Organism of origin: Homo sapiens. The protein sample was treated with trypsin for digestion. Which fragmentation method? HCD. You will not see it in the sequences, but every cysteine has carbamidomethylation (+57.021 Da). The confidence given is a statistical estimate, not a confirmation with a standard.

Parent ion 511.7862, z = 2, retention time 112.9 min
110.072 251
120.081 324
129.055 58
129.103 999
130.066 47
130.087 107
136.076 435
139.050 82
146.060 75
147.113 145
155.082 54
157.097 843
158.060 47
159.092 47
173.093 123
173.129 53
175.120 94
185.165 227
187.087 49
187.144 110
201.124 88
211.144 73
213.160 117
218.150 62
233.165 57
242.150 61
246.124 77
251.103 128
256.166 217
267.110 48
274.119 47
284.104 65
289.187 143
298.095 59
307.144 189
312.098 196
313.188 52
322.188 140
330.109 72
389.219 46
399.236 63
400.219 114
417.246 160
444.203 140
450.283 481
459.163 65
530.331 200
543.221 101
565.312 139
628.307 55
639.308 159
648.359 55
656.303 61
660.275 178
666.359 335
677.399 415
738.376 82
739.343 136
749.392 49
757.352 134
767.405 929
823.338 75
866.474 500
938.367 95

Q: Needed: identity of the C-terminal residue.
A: That is lysine (K).

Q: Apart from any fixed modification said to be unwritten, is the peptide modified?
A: Yes, record carbamylation on the N-terminus.

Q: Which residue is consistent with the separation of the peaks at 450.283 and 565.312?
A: The residue mass of aspartate (D) is 115.027, which matches the gap of 115.029.

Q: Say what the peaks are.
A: immonium F 120.08 | a1 129.10 | y1-NH3 130.09 | y1 147.11 | b1 157.10 | int(VT-CO) 173.13 | int(VT) 201.12 | b2 256.17 | y3 450.28 | y4 565.31 | y5 666.36 | y6-H2O 749.39 | y6 767.41 | y7 866.47

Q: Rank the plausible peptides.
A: (carb)-IVTTDFRK
Assignment confidence: very strong, 99%
Competing matches: nothing close

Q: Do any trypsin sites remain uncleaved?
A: 1 skipped, after R7.

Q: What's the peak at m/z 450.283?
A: m/z 450.283 is due to y3, that is, the last 3 residues (FRK), charge 1+.

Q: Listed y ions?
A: y1, y3, y4, y5, y6 and y7.